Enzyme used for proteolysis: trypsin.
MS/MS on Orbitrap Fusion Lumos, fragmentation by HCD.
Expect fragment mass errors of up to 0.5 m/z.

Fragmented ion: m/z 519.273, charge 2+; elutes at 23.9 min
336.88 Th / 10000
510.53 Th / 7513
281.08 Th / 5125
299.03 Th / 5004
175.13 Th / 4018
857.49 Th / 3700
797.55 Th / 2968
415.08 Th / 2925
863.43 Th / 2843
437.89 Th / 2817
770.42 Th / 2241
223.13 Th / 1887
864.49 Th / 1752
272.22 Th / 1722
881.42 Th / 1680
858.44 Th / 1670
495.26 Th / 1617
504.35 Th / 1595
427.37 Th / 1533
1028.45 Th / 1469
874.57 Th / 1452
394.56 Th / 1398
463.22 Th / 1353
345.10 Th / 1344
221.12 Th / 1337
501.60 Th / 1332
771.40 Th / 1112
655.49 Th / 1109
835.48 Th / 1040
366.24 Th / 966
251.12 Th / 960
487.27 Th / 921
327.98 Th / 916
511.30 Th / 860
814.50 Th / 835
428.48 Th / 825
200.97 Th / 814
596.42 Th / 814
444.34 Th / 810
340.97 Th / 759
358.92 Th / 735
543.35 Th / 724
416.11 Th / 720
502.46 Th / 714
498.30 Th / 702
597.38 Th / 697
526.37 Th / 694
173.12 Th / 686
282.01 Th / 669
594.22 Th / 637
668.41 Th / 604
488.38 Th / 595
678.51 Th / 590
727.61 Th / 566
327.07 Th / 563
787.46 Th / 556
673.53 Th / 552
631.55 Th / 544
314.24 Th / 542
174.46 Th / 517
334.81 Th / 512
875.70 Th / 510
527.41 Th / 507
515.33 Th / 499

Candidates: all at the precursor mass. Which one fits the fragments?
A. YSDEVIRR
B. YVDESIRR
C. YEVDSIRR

Answer: A
Looking at matched b and y ions, we get 14 for A, 6 for B and 6 for C.

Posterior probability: 98%
Fragment annotation: 175.13 y1, 223.13 a2, 251.12 b2, 272.22 y4 2+, 314.24 y2-NH3, 336.88 y5 2+, 366.24 b3, 394.56 y6 2+, 427.37 y3-NH3, 437.89 y7 2+, 444.34 y3, 495.26 b4, 510.53 precursor-H2O 2+, 526.37 y4-NH3, 543.35 y4, 594.22 b5, 655.49 y5-NH3, 770.42 y6-NH3, 771.40 y6-NH3 M+1, 787.46 y6, 857.49 y7-NH3, 858.44 y7-NH3 M+1, 863.43 b7, 864.49 b7 M+1, 874.57 y7, 875.70 y7 M+1